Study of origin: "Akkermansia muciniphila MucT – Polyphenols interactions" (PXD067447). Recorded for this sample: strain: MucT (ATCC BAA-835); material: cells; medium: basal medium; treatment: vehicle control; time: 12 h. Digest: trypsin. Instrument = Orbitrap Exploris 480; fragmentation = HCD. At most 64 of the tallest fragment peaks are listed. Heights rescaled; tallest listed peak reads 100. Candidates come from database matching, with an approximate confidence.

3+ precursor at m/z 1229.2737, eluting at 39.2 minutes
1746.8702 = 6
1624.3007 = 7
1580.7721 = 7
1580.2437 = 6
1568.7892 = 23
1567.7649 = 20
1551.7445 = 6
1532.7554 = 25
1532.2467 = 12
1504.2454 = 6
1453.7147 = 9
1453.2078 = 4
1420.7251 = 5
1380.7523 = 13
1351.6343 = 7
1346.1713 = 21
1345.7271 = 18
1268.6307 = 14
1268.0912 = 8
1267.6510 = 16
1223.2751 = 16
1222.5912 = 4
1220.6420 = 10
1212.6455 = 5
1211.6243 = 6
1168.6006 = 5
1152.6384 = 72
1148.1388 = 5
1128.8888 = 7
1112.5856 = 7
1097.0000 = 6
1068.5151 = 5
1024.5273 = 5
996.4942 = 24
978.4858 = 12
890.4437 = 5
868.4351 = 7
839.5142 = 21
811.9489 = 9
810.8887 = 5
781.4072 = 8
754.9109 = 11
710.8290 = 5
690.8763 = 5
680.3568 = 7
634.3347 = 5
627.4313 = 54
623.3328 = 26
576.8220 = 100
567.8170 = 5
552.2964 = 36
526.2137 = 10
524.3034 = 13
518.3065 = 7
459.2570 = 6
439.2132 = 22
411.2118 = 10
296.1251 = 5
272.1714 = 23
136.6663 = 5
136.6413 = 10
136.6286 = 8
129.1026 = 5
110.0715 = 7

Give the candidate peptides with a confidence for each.
LGMHLAGTSQPEESISYFDEILDPSEPDPVRKK
Match confidence: firm, 99%

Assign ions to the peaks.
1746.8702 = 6 ?
1624.3007 = 7 y29++
1580.7721 = 7 ?
1580.2437 = 6 ?
1568.7892 = 23 ?
1567.7649 = 20 y28++
1551.7445 = 6 b15+
1532.7554 = 25 y27++ iso1
1532.2467 = 12 y27++
1504.2454 = 6 ?
1453.7147 = 9 y25++ iso1
1453.2078 = 4 y25++
1420.7251 = 5 ?
1380.7523 = 13 y12+
1351.6343 = 7 b13+
1346.1713 = 21 ?
1345.7271 = 18 ?
1268.6307 = 14 ?
1268.0912 = 8 ?
1267.6510 = 16 y11+
1223.2751 = 16 p-H2O+++
1222.5912 = 4 b12+
1220.6420 = 10 ?
1212.6455 = 5 ?
1211.6243 = 6 ?
1168.6006 = 5 ?
1152.6384 = 72 y10+
1148.1388 = 5 ?
1128.8888 = 7 y30+++
1112.5856 = 7 ?
1097.0000 = 6 b20++
1068.5151 = 5 ?
1024.5273 = 5 y17++
996.4942 = 24 b10+
978.4858 = 12 b10-H2O+
890.4437 = 5 ?
868.4351 = 7 b9+
839.5142 = 21 y7+
811.9489 = 9 y14++
810.8887 = 5 b16-H2O++
781.4072 = 8 b8+
754.9109 = 11 ?
710.8290 = 5 b14-H2O++
690.8763 = 5 y12++
680.3568 = 7 b7+
634.3347 = 5 y11++
627.4313 = 54 y5+
623.3328 = 26 b6+
576.8220 = 100 y10++
567.8170 = 5 y10-H2O++
552.2964 = 36 b5+
526.2137 = 10 int. PSEPD
524.3034 = 13 a5+
518.3065 = 7 ?
459.2570 = 6 ?
439.2132 = 22 b4+
411.2118 = 10 ?
296.1251 = 5 ?
272.1714 = 23 ?
136.6663 = 5 ?
136.6413 = 10 ?
136.6286 = 8 ?
129.1026 = 5 y1-H2O+
110.0715 = 7 imm H